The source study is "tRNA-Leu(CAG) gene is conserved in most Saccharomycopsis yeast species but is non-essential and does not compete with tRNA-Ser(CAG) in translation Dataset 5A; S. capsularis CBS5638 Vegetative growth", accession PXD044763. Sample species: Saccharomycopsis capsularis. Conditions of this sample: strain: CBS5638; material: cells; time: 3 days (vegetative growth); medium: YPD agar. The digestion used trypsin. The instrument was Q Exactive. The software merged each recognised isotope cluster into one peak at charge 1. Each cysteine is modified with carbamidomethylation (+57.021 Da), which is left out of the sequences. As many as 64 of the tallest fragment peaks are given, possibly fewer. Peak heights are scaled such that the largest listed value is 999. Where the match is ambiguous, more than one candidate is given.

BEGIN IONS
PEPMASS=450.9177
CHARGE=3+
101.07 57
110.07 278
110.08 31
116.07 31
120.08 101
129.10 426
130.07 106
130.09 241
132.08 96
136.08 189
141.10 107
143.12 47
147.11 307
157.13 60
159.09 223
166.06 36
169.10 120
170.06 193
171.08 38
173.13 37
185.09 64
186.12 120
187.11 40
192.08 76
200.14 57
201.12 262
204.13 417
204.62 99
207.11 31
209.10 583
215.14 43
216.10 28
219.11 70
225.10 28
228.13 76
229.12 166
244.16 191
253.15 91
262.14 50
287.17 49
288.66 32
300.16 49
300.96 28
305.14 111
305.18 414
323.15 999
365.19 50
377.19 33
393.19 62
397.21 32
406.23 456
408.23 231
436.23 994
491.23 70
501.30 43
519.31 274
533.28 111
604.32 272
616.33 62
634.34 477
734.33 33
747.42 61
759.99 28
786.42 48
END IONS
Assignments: 147.11 = y1 +K, 204.13 = y2 +G, 305.18 = y3 +T, 406.23 = y4 +T, 519.31 = y5 +L, 634.34 = y6 +D, 747.42 = y7 +L, 209.10 = b2 +AH, 323.15 = b3 +N, 436.23 = b4 +I, 533.28 = b5 +P, 604.32 = b6 +A, 129.10 = y1-H2O, 130.09 = y1-NH3, 186.12 = y2-H2O, 187.11 = y2-NH3, 287.17 = y3-H2O, 501.30 = y5-H2O, 616.33 = y6-H2O, 305.14 = b3-H2O, 408.23 = a4, 141.10 = internal PA-CO, 169.10 = internal PA, 200.14 = internal NI-CO, 201.12 = internal LD-CO, 215.14 = internal LT, 228.13 = internal NI, 229.12 = internal LD, 300.16 = internal ALD, 365.19 = internal HNI, 397.21 = internal PALD, 110.07 = immonium H
Top candidate: AHNIPALDLTTGK, firm
Chemical formula: C59H99N17O19
Share of listed intensity explained: 77%
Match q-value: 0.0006
Measured neutral mass: 1349.731 Da